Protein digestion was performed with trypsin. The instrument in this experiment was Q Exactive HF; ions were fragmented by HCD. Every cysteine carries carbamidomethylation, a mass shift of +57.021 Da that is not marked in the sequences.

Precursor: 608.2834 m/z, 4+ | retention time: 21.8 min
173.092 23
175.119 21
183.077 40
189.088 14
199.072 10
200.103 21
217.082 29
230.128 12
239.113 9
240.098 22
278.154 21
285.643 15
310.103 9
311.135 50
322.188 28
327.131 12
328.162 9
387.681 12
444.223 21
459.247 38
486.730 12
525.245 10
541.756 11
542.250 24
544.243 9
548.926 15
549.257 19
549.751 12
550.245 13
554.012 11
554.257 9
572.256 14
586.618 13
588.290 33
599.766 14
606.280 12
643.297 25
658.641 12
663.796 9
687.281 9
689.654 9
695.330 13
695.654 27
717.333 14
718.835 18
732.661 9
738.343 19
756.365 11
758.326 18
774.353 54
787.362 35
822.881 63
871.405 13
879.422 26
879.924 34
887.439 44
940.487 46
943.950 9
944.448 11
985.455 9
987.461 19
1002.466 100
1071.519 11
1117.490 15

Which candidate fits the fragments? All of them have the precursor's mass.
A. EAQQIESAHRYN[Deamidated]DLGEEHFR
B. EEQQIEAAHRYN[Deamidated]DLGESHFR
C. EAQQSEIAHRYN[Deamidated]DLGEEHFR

C fits best. Count of matched b and y ions: 19 for A, 4 for B and 23 for C.

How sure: 0.98
Explained peaks: 173.092 = a2; 175.119 = y1; 183.077 = b2-H2O; 189.088 = internal SE-CO; 199.072 = internal SE-H2O; 200.103 = internal AQ; 217.082 = internal SE; 230.128 = y3^2; 285.643 = y4-H2O^2; 311.135 = b3-H2O; 322.188 = y2; 328.162 = internal AQQ; 387.681 = y6^2; 444.223 = y7^2; 459.247 = y3; 525.245 = y12^3; 544.243 = b5; 548.926 = y13^3; 549.257 = y13^3 M+1; 550.245 = y9-H2O^2; 572.256 = internal HRYN[Deamidated]; 586.618 = y14^3; 588.290 = y4; 658.641 = y16^3; 717.333 = y5; 718.835 = y11^2; 774.353 = y6; 787.362 = y12^2; 822.881 = y13^2; 879.422 = y14^2; 879.924 = y14^2 M+1; 887.439 = y7; 943.950 = y15^2; 944.448 = y15^2 M+1; 987.461 = y16^2; 1002.466 = y8; 1117.490 = y9